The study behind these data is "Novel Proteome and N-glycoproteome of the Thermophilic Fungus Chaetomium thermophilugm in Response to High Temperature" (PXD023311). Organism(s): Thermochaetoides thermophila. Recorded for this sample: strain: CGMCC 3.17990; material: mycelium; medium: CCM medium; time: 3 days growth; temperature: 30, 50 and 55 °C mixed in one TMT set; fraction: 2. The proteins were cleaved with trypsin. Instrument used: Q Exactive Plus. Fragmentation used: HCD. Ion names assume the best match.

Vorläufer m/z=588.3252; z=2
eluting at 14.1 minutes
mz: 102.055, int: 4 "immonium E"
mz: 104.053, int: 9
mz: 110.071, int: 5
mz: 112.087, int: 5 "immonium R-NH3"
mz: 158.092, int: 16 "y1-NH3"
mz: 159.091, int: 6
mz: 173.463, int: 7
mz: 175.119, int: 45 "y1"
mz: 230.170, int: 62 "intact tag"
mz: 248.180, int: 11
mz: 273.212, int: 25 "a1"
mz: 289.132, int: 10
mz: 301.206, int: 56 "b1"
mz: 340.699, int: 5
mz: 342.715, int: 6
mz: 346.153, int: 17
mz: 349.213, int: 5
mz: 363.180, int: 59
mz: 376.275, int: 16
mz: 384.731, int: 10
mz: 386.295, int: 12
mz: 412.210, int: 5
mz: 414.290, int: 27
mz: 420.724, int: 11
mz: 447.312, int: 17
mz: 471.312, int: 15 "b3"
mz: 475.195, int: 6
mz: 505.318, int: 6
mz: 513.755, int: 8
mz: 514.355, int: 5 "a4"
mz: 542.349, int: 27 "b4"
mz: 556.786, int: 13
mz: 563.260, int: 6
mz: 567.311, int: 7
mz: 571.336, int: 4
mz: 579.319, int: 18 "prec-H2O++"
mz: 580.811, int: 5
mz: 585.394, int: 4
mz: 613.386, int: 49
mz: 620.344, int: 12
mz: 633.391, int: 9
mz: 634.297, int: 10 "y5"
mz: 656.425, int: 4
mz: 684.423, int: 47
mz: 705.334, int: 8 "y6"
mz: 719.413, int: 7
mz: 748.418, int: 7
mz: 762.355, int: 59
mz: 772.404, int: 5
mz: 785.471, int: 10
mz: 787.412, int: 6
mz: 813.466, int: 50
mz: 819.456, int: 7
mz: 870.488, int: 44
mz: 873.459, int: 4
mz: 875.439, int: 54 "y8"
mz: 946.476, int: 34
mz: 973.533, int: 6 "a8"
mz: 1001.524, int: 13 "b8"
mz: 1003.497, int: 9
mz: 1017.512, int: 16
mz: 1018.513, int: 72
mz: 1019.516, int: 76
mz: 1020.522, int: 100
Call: [TMT6plex]-AVAAEC[Carbamidomethyl]IGR
Confidence: fairly high, 90%
Could also be: -
Calculated mass: 1174.6331 Da; Mass error: +2.3 ppm; Matched intensity: 29%; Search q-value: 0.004; Source protein: Putative TATA binding protein interacting protein (CTHT_0027780, G0S784); Protein positions: 1061-1069; Protein's organism: Chaetomium thermophilum; Precursor neutral mass: 1174.636 Da